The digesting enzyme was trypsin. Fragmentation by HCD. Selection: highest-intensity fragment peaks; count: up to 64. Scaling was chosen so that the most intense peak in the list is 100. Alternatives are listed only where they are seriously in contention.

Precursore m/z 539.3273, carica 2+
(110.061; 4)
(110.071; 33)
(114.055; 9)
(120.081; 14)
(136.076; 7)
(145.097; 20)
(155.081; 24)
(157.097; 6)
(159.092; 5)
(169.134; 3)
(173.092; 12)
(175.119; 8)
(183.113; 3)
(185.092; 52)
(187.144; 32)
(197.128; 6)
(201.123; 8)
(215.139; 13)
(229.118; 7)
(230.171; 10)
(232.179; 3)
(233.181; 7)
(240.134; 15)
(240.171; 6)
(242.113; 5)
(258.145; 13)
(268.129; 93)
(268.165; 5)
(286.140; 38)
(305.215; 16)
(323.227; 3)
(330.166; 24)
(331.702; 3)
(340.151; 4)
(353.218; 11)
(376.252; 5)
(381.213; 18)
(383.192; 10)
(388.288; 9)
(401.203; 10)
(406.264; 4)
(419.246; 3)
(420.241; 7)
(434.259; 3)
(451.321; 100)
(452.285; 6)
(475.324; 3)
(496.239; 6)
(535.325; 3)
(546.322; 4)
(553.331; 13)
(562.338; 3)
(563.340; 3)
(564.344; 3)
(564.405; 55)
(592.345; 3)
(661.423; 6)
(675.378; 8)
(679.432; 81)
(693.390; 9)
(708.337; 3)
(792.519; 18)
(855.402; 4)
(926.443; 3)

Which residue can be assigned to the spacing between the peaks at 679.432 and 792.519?
Difference 113.087, in line with leucine or isoleucine (L/I) (residue mass 113.084).

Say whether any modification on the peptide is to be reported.
Yes. Present: acetylation on the N-terminus and a TMTpro tag on K7.

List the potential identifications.
1) [+42.0106]-AATLDLK[+304.2071] - 99%

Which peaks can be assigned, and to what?
451.321 = y1 +K[+304.2071], 564.405 = y2 +L, 679.432 = y3 +D, 792.519 = y4 +L, 114.055 = b1 +[+42.0106]-A, 185.092 = b2 +A, 286.140 = b3 +T, 661.423 = y3-H2O, 268.129 = b3-H2O, 381.213 = b4-H2O, 496.239 = b5-H2O, 157.097 = a2, 258.145 = a3, 145.097 = int(AT-CO), 155.081 = int(AT-H2O), 173.092 = int(AT), 187.144 = int(TL-CO), 197.128 = int(TL-H2O), 201.123 = int(LD-CO), 215.139 = int(TL), 229.118 = int(LD), 330.166 = int(TLD), 401.203 = int(ATLD), 305.215 = tag ion

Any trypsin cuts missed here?
None were missed.

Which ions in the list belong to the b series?
b1, b2 and b3.